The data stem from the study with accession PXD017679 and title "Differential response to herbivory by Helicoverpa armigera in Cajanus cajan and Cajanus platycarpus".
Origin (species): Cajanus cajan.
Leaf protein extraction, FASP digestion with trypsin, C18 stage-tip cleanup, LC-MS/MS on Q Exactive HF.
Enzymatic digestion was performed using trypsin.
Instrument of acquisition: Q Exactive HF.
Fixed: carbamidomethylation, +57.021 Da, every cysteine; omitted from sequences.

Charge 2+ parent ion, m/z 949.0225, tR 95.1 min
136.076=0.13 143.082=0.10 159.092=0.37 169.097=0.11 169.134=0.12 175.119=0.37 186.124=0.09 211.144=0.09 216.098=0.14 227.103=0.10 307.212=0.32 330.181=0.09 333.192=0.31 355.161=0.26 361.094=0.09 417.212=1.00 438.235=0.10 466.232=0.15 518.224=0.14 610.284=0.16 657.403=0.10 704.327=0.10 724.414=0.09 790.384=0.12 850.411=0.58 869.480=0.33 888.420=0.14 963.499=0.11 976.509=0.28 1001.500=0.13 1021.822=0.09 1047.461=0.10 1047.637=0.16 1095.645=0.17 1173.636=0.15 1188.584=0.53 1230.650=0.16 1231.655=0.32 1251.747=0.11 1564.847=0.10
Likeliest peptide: KPVWGVGPLLPEQYWK
Probability: 90%
Other candidates: none
Modified residues: none; Mass error: +0.3 ppm; Explained intensity: 36%; Bonds covered: 5 of 15; From protein: Cytokinin-O-glucosyltransferase 3 (KK1_012769, A0A151THH8); Precursor neutral mass: 1896.030 Da
Annotation: y6 at 850.411; immonium W at 159.092; b3-H2O at 307.212; y2 at 333.192; internal PEQ at 355.161; y10 at 1230.650; b10 at 1047.637; y9 at 1173.636; internal PEQY at 518.224; immonium Y at 136.076; y7 at 963.499; b14 at 1564.847; b7 at 724.414